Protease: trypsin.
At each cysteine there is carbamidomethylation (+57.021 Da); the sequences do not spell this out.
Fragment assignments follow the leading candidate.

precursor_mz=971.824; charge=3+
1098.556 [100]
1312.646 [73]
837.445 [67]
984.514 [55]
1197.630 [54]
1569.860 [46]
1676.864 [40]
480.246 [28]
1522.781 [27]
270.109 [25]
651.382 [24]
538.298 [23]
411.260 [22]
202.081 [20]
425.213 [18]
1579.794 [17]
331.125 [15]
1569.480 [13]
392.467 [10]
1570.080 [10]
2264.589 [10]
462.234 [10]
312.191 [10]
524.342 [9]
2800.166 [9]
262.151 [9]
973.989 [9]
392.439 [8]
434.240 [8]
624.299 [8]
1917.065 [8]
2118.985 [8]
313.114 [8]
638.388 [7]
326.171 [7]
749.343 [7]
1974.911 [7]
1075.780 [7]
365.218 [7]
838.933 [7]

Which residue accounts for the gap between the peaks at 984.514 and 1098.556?
The gap amounts to 114.042; the matching residue is asparagine (N) at residue mass 114.043.

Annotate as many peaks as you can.
262.151: y2 +SR
425.213: y3 +Y
538.298: y4 +L
651.382: y5 +L
837.445: y7 +GE
984.514: y8 +F
1098.556: y9 +N
1197.630: y10 +V
1312.646: y11 +D
1522.781: y13 +PL
1676.864: y15 +PG
838.933: y15(2+)
202.081: b2 +NS
331.125: b3 +E
313.114: b3-18
624.299: b6-18
270.109: int(PGD)
312.191: int(PTI)
326.171: int(PLD)
365.218: int(PGPL)
411.260: int(PTIV)
480.246: int(PGPLD)
524.342: int(PTIVL)
638.388: int(PTIVLN)

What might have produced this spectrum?
NSEPTIVLNPGDPGPLDVNFGELLYSR
Assignment confidence: almost certain, 99%

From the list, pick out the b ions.
b2 and b3.